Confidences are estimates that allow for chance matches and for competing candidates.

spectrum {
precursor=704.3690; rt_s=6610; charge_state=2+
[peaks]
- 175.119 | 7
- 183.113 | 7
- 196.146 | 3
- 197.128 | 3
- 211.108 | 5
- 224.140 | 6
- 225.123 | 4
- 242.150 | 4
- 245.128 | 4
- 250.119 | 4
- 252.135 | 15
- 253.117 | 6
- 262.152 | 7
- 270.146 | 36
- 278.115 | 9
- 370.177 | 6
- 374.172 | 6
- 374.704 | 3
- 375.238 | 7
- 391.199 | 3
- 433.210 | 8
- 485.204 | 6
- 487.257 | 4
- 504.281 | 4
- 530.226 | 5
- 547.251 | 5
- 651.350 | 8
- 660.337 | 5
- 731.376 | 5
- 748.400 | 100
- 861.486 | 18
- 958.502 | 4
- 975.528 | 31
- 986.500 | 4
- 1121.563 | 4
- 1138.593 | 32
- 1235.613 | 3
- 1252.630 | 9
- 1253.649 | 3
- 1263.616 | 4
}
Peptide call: [Acetyl]-LNYNLPFEISR, likely, 70%
Precursor neutral mass: 1406.723 Da
Interpreted peaks: 175.119 = y1, 262.152 = y2, 375.238 = y3, 504.281 = y4, 651.350 = y5, 748.400 = y6, 374.704 = y6^2+, 861.486 = y7, 975.528 = y8, 1138.593 = y9, 1252.630 = y10, 270.146 = b2, 433.210 = b3, 547.251 = b4, 660.337 = b5, 245.128 = y2-NH3, 487.257 = y4-NH3, 731.376 = y6-NH3, 958.502 = y8-NH3, 1121.563 = y9-NH3, 1235.613 = y10-NH3, 252.135 = b2-H2O, 253.117 = b2-NH3, 530.226 = b4-NH3, 242.150 = a2, 250.119 = int. NY-CO, 278.115 = int. NY, 374.172 = int. PFE, 391.199 = int. YNL

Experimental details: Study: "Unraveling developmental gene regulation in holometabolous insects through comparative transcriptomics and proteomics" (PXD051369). The biological material was derived from Bombyx mori. The sample: material: whole animal; time: pupa, day 3 post-pupation; stage: pupa. Proteins were subjected to digestion with trypsin. Mass spectrometer: Orbitrap Exploris 480. Fragmentation method: HCD.